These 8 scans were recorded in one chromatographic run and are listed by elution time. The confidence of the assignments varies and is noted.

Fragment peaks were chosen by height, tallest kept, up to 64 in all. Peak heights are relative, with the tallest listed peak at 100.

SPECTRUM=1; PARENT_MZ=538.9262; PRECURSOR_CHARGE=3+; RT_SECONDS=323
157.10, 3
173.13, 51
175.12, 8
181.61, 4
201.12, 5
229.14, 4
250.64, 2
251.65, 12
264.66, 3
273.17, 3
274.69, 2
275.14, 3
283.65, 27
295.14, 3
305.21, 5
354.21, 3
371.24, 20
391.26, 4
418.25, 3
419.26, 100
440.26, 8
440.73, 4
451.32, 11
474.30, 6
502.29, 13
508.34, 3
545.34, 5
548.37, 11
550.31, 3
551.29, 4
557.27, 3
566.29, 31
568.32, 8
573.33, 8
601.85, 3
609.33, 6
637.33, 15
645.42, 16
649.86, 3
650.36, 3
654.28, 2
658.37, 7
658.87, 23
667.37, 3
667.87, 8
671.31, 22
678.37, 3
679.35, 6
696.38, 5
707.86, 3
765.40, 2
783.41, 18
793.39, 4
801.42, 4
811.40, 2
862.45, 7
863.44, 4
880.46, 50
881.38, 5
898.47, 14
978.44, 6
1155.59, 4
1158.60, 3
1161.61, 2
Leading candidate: [TMTpro]-NM[Oxidation]APSQQS[Phospho]PVR, almost certain, 99%
Modifications: a TMTpro tag on the N-terminus, oxidation on M2 and phosphorylation on S8; Precursor mass error: +0.6 ppm; Intensity explained: 50%; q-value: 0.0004; Protein: Abl interactor 2 (ABI2, Q9NYB9); Position in protein: 220-230
Marked peaks:
b(1): 419.26
y(8)-H3PO4: 880.46
b(2): 566.29
y(3): 371.24
y(7)-H3PO4: 783.41
b(3): 637.33
b(2)-CH4SO: 502.29
b(3)-CH4SO: 573.33
y(1): 175.12
y(5)-H3PO4: 568.32
y(4)-H3PO4: 440.26
a(3): 609.33
y(8): 978.44
y(6)-H3PO4: 696.38
tag ion: 305.21
y(7): 881.38
a(1): 391.26
y(8)-H3PO4^2+: 440.73
y(3)-NH3: 354.21

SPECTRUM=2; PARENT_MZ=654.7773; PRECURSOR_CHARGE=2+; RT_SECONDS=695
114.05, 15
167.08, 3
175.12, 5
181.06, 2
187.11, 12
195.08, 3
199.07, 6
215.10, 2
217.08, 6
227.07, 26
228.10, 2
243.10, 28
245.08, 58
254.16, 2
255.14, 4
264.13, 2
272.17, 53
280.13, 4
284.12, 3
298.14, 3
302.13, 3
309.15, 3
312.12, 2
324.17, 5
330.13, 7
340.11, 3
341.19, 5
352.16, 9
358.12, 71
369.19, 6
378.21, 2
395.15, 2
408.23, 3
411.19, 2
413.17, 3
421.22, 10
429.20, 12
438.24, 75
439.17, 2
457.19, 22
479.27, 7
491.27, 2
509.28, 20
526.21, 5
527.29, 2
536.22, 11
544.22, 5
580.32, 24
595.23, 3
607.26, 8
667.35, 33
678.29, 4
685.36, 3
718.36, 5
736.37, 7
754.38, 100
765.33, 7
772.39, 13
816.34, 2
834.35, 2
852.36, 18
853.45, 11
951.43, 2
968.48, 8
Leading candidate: [Acetyl]-AEDVSSAAPS[Phospho]PR, almost certain, 99%
Modifications: acetylation on the N-terminus and phosphorylation on S10; Precursor mass error: +0.4 ppm; Intensity explained: 85%; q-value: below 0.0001; Protein: Telomeric repeat-binding factor 1 (TERF1, P54274); Position in protein: 2-13
Marked peaks:
y(8)-H3PO4: 754.38
y(4)-H3PO4: 438.24
b(3): 358.12
int ED: 245.08
y(2): 272.17
y(7)-H3PO4: 667.35
b(2): 243.10
int ED-H2O: 227.07
y(6)-H3PO4: 580.32
b(4): 457.19
y(5)-H3PO4: 509.28
y(8): 852.36
b(1): 114.05
int VS: 187.11
a(4): 429.20
y(4): 536.22
y(9)-H3PO4: 853.45
y(10)-H3PO4: 968.48
y(5): 607.26
y(7): 765.33
a(3): 330.13
int ED-CO: 217.08
b(5): 544.22
y(3)-H3PO4: 341.19
y(1): 175.12
b(5)-H2O: 526.21
y(2)-NH3: 255.14
y(6): 678.29
int DVS: 302.13
int DVS-H2O: 284.12
b(3)-H2O: 340.11
y(3): 439.17
a(2): 215.10
y(8)-H2O: 834.35
y(2)-H2O: 254.16
y(9): 951.43

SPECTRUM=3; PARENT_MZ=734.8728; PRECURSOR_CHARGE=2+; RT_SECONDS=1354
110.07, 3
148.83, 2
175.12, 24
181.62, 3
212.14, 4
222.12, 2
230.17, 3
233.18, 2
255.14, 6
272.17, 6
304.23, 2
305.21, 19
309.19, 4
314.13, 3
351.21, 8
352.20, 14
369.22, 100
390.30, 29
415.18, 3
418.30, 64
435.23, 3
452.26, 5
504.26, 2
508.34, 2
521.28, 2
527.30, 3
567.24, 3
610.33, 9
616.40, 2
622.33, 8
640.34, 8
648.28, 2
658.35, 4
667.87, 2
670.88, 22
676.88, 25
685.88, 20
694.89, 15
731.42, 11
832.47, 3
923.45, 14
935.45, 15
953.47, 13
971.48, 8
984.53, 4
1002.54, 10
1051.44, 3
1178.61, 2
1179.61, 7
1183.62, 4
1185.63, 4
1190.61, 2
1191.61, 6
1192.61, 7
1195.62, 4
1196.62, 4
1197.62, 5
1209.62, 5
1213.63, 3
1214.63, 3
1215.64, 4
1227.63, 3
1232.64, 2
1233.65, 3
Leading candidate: [TMTpro]-IPTDTST[Phospho]PPR, highly likely, 95%
Modifications: a TMTpro tag on the N-terminus and phosphorylation on T7; Precursor mass error: +1.0 ppm; Intensity explained: 60%; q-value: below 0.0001; Protein: Circadian locomoter output cycles protein kaput (CLOCK, O15516); Position in protein: 455-464
Marked peaks:
y(3): 369.22
b(1): 418.30
a(1): 390.30
y(1): 175.12
precursor-H3PO4^2+: 685.88
tag ion: 305.21
y(3)-NH3: 352.20
y(9)-H3PO4: 953.47
b(4): 731.42
b(7)-H3PO4: 1002.54
y(6)-H3PO4: 640.34
y(3)-H2O: 351.21
y(2): 272.17
y(2)-NH3: 255.14
y(4)-H3PO4: 452.26
b(5): 832.47
int PTDT: 415.18
int PTD: 314.13
y(9): 1051.44
b(3): 616.40

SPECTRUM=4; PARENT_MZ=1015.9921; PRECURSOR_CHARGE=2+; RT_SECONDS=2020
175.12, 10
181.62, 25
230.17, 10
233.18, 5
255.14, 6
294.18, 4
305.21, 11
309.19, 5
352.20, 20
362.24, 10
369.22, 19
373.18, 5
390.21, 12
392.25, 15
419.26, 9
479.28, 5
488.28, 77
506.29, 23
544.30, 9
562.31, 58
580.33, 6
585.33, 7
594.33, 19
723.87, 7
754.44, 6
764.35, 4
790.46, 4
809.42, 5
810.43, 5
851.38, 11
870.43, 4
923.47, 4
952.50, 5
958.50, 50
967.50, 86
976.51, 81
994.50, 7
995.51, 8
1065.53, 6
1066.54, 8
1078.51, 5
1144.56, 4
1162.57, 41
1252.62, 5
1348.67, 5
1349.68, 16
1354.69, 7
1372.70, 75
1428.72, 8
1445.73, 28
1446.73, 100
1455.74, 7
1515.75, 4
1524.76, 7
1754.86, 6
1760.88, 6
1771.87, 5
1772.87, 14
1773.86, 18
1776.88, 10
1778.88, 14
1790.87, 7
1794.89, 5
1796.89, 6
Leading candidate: [TMTpro]-GGS[Phospho]PPWAANSQPQPPR, almost certain, 99%
Modifications: a TMTpro tag on the N-terminus and phosphorylation on S3; Precursor mass error: +0.0 ppm; Intensity explained: 24%; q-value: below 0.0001; Protein: Myosin light chain kinase, smooth muscle (MYLK, Q15746); Position in protein: 303-318
Marked peaks:
b(3)-H3PO4: 488.28
y(13): 1445.73
y(3)-NH3: 352.20
y(5): 594.33
y(3): 369.22
tag ion: 305.21
y(1): 175.12
b(1): 362.24
b(2): 419.26
y(9) isotope: 995.51
b(4)-H3PO4: 585.33
y(9): 994.50
y(2)-NH3: 255.14
y(10): 1065.53
y(7) isotope: 810.43
y(7): 809.42
y(12): 1348.67
y(8): 923.47

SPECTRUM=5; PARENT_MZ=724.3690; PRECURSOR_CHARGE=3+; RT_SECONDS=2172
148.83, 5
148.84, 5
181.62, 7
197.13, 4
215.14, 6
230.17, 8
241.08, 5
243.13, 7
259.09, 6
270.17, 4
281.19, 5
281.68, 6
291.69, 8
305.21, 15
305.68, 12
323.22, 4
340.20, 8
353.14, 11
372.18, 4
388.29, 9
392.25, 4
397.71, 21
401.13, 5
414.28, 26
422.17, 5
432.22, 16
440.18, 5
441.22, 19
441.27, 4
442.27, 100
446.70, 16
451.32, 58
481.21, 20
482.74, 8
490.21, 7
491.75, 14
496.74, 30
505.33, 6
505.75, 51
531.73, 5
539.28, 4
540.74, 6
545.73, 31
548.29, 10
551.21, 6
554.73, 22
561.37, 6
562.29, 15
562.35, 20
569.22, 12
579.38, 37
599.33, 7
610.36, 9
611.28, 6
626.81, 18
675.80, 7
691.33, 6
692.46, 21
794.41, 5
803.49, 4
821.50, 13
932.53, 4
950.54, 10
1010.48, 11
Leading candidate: [TMTpro]-HPAS[Phospho]DSEIEELQK[TMTpro], almost certain, 99%
Modifications: a TMTpro tag on the N-terminus, phosphorylation on S4 and a TMTpro tag on K13; Precursor mass error: +2.2 ppm; Intensity explained: 75%; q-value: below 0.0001; Protein: Protein IWS1 homolog (IWS1, Q96ST2); Position in protein: 154-166
Marked peaks:
b(1): 442.27
y(1): 451.32
b(7)-H3PO4^2+: 505.75
y(2): 579.38
b(7)-H2O^2+: 545.73
a(1): 414.28
b(7)^2+: 554.73
b(5)-H3PO4^2+: 397.71
y(3): 692.46
b(6)-H2O^2+: 481.21
y(2)-NH3: 562.35
b(6)-H3PO4^2+: 441.22
b(9)-H3PO4^2+: 626.81
b(5)^2+: 446.70
b(8)-H3PO4^2+: 562.29
tag ion: 305.21
y(4): 821.50
b(3)^2+: 305.68
b(7)-H3PO4: 1010.48
y(5): 950.54
b(3): 610.36
b(4)-H3PO4^2+: 340.20
b(6)^2+: 490.21
int EI: 243.13
b(9)^2+: 675.80
y(2)-NH3^2+: 281.68
int EI-CO: 215.14
b(10)-H3PO4^2+: 691.33
b(8)^2+: 611.28
y(2)-H2O: 561.37
int EE: 259.09
b(5)-H3PO4: 794.41
int EE-H2O: 241.08
b(2)^2+: 270.17
int EIE: 372.18
y(4)-H2O: 803.49
y(5)-H2O: 932.53

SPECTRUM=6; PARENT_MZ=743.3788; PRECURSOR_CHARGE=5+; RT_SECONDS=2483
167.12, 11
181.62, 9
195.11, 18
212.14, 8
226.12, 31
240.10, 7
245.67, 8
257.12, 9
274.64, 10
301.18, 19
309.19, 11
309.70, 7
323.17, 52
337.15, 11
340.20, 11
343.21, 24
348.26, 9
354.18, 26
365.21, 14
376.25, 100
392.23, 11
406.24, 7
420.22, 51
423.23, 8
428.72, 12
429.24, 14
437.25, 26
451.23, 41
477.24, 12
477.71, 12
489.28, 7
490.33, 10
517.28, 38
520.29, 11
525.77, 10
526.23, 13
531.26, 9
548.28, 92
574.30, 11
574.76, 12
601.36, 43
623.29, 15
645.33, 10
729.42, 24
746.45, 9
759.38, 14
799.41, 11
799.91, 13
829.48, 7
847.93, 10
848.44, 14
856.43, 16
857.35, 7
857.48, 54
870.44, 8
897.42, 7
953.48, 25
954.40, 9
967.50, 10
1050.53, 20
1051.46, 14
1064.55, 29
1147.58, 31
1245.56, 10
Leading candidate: [TMTpro]-APQQQPPPQQPPPPQPPPQQPPPPPSYS[Phospho]PAR, more likely than not, 80% or [TMTpro]-APQQQPPPQQPPPPQPPPQQPPPPPS[Phospho]YSPAR, less likely, 10%
Localization is not certain.
Protein: Heterogeneous nuclear ribonucleoprotein U-like protein 1 (HNRNPUL1, Q9BUJ2); Position in protein: 691-721
Marked peaks (best match):
b(1): 376.25
int PPPQQ: 548.28
b(5): 857.48
int QPP: 323.17
int QPPP: 420.22
b(3): 601.36
int QQPP: 451.23
int PPPPQ: 517.28
int PQ: 226.12
y(11)-H3PO4: 1147.58
int PQQ: 354.18
y(9)-H3PO4: 953.48
b(4): 729.42
y(3): 343.21
y(10)-H3PO4: 1050.53
int PP: 195.11
y(8)-H3PO4: 856.43
y(11)^2+: 623.29
y(16)-H3PO4^2+ isotope: 848.44
y(9): 1051.46
y(7)-H3PO4: 759.38
y(9)^2+: 526.23
y(15)-H3PO4^2+ isotope: 799.91
y(8)-H3PO4^2+: 428.72
y(9)-H3PO4^2+: 477.24
y(10)^2+: 574.76
y(8)^2+: 477.71
y(11)-H3PO4^2+: 574.30
y(15)-H3PO4^2+: 799.41
int PP-CO: 167.12
int PPPQQP: 645.33
y(16)-H3PO4^2+: 847.93
y(10)-H3PO4^2+: 525.77
y(11): 1245.56
int QQ: 257.12
y(8): 954.40
a(1): 348.26
a(5): 829.48
y(7): 857.35

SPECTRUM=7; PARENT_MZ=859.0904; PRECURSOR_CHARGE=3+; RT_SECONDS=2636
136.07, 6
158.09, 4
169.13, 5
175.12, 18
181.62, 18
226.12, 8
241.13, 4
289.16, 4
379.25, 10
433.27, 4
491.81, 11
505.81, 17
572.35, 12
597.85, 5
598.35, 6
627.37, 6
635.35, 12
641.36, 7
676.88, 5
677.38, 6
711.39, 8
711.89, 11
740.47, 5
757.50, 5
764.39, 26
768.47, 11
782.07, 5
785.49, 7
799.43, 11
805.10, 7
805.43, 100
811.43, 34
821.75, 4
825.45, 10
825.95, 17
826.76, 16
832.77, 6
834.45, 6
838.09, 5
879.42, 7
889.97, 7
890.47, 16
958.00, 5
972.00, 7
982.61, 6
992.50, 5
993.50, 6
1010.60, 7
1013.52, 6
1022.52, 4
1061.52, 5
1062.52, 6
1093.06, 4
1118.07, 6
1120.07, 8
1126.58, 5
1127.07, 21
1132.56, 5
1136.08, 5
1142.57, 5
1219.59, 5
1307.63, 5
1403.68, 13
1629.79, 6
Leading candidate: [TMTpro]-QRPVPQPSSAS[Phospho]LDEYTLM[Oxidation]R, highly likely, 90%
Modifications: a TMTpro tag on the N-terminus, phosphorylation on S11 and oxidation on M18; Precursor mass error: +0.8 ppm; Intensity explained: 37%; Protein: Insulin receptor substrate 2 (IRS2, Q9Y4H2); Position in protein: 584-602
Marked peaks:
y(6)-CH4SO: 764.39
y(1): 175.12
b(13)-H3PO4^2+ isotope: 825.95
b(6)^2+: 505.81
b(2)-NH3: 572.35
y(5)-CH4SO: 635.35
b(4)-NH3: 768.47
b(11)-H3PO4^2+ isotope: 711.89
b(13)-H3PO4^2+: 825.45
b(11)-H3PO4^2+: 711.39
y(7)-CH4SO: 879.42
b(6): 1010.60
b(14)-H3PO4^2+: 889.97
b(9)^2+: 641.36
b(4): 785.49
immonium Y: 136.07
a(6): 982.61
b(8)^2+ isotope: 598.35
b(10)^2+ isotope: 677.38
y(8)-CH4SO isotope: 993.50
y(8)-CH4SO: 992.50
a(4): 757.50
b(10)^2+: 676.88
b(8)^2+: 597.85
b(1): 433.27
y(1)-NH3: 158.09

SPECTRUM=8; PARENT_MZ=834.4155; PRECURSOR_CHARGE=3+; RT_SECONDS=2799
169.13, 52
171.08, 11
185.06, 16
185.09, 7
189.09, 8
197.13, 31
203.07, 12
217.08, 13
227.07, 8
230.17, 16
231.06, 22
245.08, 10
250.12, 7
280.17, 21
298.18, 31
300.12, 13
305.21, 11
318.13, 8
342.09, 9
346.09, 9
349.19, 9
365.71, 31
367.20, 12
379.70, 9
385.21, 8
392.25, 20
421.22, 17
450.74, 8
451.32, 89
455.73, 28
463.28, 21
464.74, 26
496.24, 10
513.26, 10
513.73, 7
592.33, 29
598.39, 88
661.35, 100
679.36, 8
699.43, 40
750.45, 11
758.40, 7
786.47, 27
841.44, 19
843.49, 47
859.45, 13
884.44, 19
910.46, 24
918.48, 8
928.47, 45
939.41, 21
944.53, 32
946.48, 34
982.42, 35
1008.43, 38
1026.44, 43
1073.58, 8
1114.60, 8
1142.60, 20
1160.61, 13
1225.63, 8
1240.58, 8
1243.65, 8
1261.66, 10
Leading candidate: [TMTpro]-SAES[Phospho]PTSPVTSETGSTFK[TMTpro], highly likely, 95%
Modifications: a TMTpro tag on the N-terminus, phosphorylation on S4 and a TMTpro tag on K18; Precursor mass error: +0.6 ppm; Intensity explained: 64%; Protein: A-kinase anchor protein 12 (AKAP12, Q02952); Position in protein: 280-297
Marked peaks:
b(4)-H3PO4: 661.35
y(1): 451.32
y(2): 598.39
int PV-CO: 169.13
y(5): 843.49
b(7)-H2O: 1026.44
y(3): 699.43
b(7)-H3PO4: 946.48
y(6): 944.53
int PVT: 298.18
int PV: 197.13
b(3): 592.33
y(4): 786.47
int PVT-H2O: 280.17
b(2): 463.28
b(6)-H2O: 939.41
b(1): 392.25
b(9)-H3PO4: 1142.60
y(8): 1160.61
b(6)-H3PO4: 859.45
int TSE-H2O: 300.12
int SE: 217.08
int TS-H2O: 171.08
tag ion: 305.21
y(9): 1261.66
int TS: 189.09
b(10)-H3PO4: 1243.65
int TSPV: 385.21
y(7): 1073.58
b(9): 1240.58
int TSE: 318.13
b(5)-H3PO4: 758.40
int SP: 185.09

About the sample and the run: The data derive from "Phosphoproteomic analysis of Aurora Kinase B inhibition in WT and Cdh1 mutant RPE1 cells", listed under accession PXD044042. Sample source (organism): Homo sapiens. The protease here was trypsin. Instrument: Orbitrap Eclipse (fragmentation by HCD).